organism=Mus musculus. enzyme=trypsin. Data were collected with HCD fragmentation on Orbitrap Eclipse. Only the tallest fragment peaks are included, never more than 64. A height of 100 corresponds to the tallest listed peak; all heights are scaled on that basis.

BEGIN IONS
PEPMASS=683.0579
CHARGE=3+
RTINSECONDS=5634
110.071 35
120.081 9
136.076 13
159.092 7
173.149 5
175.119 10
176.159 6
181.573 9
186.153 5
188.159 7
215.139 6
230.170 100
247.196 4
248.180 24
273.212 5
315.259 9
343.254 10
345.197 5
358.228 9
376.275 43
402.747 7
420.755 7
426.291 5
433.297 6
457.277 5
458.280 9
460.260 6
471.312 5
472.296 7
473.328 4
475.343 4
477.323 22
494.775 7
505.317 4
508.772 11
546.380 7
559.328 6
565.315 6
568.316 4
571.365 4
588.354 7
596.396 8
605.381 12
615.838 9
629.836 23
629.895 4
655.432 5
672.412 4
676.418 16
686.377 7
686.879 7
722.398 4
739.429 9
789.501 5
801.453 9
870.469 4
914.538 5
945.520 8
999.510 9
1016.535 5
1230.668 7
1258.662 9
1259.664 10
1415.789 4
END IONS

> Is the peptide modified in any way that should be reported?
Yes, report a TMT 6/10/11-plex tag on the N-terminus and a TMT 6/10/11-plex tag on K13.

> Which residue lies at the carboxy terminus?
Lysine, written K.

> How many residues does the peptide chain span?
Its length is 13 residues.

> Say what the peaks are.
376.275 -> y1; 477.323 -> y2; 605.381 -> y3; 676.418 -> y4; 789.501 -> y5; 358.228 -> b1; 471.312 -> b2; 1016.535 -> b6; 508.772 -> b6++; 565.315 -> b7++; 1258.662 -> b8; 629.836 -> b8++; 686.377 -> b9++; 588.354 -> y3-NH3; 739.429 -> b4-NH3; 870.469 -> b5-NH3; 999.510 -> b6-NH3; 1230.668 -> a8; 230.170 -> cleaved tag; 686.879 -> b9++ isotope; 1259.664 -> b8 isotope

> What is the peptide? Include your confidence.
[+229.1629]-QLREMELELAQTK[+229.1629]
How sure: 99%

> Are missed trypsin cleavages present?
1 altogether: after R3.

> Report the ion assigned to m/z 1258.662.
Ion: b8. m/z: 1258.662. Corresponds to the first 8 residues (QLREMELE), charge 1+.